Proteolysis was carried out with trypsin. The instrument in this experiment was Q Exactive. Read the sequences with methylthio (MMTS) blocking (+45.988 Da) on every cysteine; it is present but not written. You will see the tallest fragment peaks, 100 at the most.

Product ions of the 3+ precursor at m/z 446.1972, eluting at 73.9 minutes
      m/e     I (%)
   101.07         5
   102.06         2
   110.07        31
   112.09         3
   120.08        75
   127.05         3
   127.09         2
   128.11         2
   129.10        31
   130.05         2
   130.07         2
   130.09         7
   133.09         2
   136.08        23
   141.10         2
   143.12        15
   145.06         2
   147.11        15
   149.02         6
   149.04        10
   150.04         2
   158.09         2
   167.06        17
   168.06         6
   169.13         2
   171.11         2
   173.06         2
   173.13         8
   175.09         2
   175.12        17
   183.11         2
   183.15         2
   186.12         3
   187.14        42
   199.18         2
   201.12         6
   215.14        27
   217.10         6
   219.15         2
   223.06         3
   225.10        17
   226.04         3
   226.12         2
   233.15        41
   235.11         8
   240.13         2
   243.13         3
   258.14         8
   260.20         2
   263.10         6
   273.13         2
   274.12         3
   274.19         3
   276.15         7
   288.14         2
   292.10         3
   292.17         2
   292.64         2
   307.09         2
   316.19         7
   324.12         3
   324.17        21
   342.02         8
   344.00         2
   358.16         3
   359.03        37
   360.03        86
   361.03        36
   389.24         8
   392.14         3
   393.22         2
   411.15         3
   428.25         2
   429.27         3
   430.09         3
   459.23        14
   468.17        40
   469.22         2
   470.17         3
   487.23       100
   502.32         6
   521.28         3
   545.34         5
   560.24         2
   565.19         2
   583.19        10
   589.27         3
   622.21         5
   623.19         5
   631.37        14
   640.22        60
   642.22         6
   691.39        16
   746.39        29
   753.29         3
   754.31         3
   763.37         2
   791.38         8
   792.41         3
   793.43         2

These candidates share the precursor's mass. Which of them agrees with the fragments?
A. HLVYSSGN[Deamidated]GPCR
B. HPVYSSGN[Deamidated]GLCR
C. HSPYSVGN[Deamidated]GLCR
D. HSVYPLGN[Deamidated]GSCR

D (HSVYPLGN[Deamidated]GSCR). Matches (b and y ions) = 2 for A, 4 for B, 3 for C and 11 for D.

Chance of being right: 0.99
Peak annotations:
b4: 487.23
y6: 640.22
y4: 468.17
immonium H: 110.07
immonium Y: 136.08
b3: 324.17
y1: 175.12
b2: 225.10
a4: 459.23
y5: 583.19
y6-NH3: 623.19
y6-H2O: 622.21
y5^2+: 292.10
y2: 324.12
immonium R-NH3: 112.09
y3: 411.15
y1-NH3: 158.09
b5^2+: 292.64
y5-H2O: 565.19
y2-NH3: 307.09